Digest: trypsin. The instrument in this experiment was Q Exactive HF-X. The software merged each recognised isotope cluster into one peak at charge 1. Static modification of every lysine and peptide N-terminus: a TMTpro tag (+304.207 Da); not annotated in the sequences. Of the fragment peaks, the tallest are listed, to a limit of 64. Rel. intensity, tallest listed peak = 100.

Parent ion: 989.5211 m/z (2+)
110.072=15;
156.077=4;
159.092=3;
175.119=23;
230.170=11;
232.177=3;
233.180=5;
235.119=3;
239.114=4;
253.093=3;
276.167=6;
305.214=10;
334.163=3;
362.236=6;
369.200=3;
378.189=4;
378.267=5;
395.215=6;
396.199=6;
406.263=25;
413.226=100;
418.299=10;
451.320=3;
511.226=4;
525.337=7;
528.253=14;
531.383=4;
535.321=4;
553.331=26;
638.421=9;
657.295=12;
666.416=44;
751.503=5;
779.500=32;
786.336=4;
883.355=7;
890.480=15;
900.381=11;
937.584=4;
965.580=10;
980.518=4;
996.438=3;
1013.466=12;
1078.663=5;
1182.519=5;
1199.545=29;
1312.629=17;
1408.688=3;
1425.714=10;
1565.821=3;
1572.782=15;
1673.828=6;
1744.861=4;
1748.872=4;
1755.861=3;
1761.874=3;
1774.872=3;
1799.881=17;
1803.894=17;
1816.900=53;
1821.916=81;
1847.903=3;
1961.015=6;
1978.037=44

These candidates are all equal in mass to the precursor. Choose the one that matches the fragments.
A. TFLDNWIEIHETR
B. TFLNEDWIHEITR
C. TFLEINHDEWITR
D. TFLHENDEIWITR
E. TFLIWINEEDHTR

The answer is E.

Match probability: 99%
Fragment matches: 413.226 (y3) | 666.416 (b3) | 1978.037 (parent) | 779.500 (b4) | 1199.545 (y9) | 553.331 (b2) | 406.263 (b1) | 175.119 (y1) | 1312.629 (y10) | 110.072 (imm(H)) | 1572.782 (y12) | 528.253 (y4) | 657.295 (y5) | 1013.466 (y8) | 900.381 (y7) | 965.580 (b5) | 305.214 (intact tag) | 1425.714 (y11) | 638.421 (a3) | 883.355 (y7-NH3) | 525.337 (a2) | 396.199 (y3-NH3) | 395.215 (y3-H2O) | 276.167 (y2) | 1078.663 (b6) | 751.503 (a4) | 1182.519 (y9-NH3) | 378.267 (a1) | 239.114 (internal HT) | 786.336 (y6) | 535.321 (b2-H2O) | 511.226 (y4-NH3) | 937.584 (a5) | 980.518 (parent-H2O 2+) | 1565.821 (b10) | 159.092 (imm(W)) | 1408.688 (y11-NH3) | 996.438 (y8-NH3) | 253.093 (internal DH)